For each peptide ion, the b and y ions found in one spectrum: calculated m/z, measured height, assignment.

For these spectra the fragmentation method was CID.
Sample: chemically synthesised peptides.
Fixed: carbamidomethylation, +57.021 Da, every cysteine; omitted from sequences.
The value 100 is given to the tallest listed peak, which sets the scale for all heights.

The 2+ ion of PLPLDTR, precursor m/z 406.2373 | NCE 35
175.119	1	y1
211.144	30	b2
276.167	26	y2
301.169	18	y5²⁺
308.197	1	b3
357.711	1	y6²⁺
391.194	1	y3
421.281	1	b4
504.278	1	y4
536.308	22	b5
601.330	100	y5
714.414	1	y6

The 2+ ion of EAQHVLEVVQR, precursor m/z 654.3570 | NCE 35
201.087	1	b2
283.140	1	b5²⁺
303.178	7	y2
315.682	1	y5²⁺
329.146	3	b3
372.224	1	y6²⁺
402.246	16	y3
404.203	1	b7²⁺
421.758	1	y7²⁺
453.738	1	b8²⁺
466.204	14	b4
490.288	37	y8²⁺
501.314	29	y4
503.272	1	b9²⁺
554.317	7	y9²⁺
565.273	37	b5
567.301	1	b10²⁺
589.836	15	y10²⁺
630.357	32	y5
678.357	8	b6
743.441	100	y6
807.400	11	b7
842.509	38	y7
906.468	7	b8
979.568	24	y8
1005.536	5	b9
1107.627	1	y9
1133.595	3	b10

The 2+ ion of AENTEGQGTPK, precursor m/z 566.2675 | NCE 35
201.087	36	b2
244.166	95	y2
315.130	16	b3
345.213	17	y3
358.682	9	y7²⁺
402.235	43	y4
409.206	17	y8²⁺
416.178	19	b4
466.228	76	y9²⁺
530.293	58	y5
545.220	95	b5
587.315	80	y6
716.357	63	y7
730.300	10	b7
787.322	20	b8
817.405	46	y8
888.369	100	b9
931.448	77	y9
985.422	5	b10